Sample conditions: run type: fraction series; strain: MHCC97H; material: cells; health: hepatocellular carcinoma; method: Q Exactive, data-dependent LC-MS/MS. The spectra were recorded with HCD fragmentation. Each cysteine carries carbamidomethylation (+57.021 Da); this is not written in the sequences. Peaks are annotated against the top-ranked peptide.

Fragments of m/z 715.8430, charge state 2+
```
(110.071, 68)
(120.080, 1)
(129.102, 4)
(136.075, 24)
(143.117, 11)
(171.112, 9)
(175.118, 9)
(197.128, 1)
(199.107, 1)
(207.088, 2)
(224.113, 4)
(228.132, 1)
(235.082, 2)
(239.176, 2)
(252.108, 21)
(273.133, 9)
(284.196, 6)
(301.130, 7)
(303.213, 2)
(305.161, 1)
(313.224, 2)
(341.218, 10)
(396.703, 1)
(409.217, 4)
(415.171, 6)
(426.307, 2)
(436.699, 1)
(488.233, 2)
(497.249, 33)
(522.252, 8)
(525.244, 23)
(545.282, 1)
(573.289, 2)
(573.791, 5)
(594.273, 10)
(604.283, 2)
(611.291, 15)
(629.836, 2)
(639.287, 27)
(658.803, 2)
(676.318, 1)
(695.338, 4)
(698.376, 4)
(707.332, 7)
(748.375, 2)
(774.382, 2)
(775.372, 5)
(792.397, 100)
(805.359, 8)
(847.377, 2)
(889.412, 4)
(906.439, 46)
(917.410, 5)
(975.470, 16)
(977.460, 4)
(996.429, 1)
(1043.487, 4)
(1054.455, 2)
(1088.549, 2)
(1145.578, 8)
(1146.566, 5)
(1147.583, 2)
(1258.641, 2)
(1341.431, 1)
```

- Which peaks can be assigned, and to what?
  y1: 175.12
y3: 409.22
y6: 695.34
y7: 792.40
y7²⁺: 396.70
y8: 906.44
y9²⁺: 522.25
b4: 525.24
b5: 639.29
y2-NH3: 305.16
y7-H2O: 774.38
y7-NH3: 775.37
y8-NH3: 889.41
a2: 197.13
a4: 497.25
a5: 611.29
parent-NH3²⁺: 707.33
int. PT: 199.11
int. HN-CO: 224.11
int. HN: 252.11
int. YH-CO: 273.13
int. YH: 301.13
int. YHN: 415.17
immonium H: 110.07
immonium F: 120.08
immonium Y: 136.08

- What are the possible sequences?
  [Gln->pyro-Glu]-QIYHNPTANSFR
Assignment confidence: secure, 99%
Not ruled out: none found
Probably mixed in: AVIGIGIEEEDRK, 2+, precursor 714.89. Ions: b2 171.11, b3 284.20, y2 303.21, b4 341.22, y5 676.32, y8 975.47, y9 1088.55, y10 1145.58